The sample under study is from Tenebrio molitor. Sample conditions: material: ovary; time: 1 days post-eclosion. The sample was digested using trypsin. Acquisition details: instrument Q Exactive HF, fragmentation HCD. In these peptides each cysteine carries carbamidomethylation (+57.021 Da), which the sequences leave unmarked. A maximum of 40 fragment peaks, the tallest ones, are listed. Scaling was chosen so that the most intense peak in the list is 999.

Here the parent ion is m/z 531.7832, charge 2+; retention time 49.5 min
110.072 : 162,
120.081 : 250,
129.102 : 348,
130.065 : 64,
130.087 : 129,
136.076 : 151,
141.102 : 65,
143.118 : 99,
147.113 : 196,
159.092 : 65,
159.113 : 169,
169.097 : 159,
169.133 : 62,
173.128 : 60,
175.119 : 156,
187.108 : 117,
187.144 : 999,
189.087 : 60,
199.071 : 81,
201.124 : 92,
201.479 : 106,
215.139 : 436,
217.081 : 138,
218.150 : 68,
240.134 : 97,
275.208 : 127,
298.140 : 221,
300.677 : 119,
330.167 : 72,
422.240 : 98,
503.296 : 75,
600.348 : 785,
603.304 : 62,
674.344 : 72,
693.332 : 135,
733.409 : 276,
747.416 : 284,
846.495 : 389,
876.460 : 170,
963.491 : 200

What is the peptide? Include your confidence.
VSEFPSQIR [0.99]

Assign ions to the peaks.
y5 (600.348), y6 (747.416), F immonium (120.081), b3-H2O (298.140), y8 (963.491), y7 (876.460), a2 (159.113), b2-H2O (169.097), y1 (175.119), y5++ (300.677), b2 (187.108), y4 (503.296)

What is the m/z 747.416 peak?
m/z 747.416, ion y6, the last 6 residues (FPSQIR), charge 1+.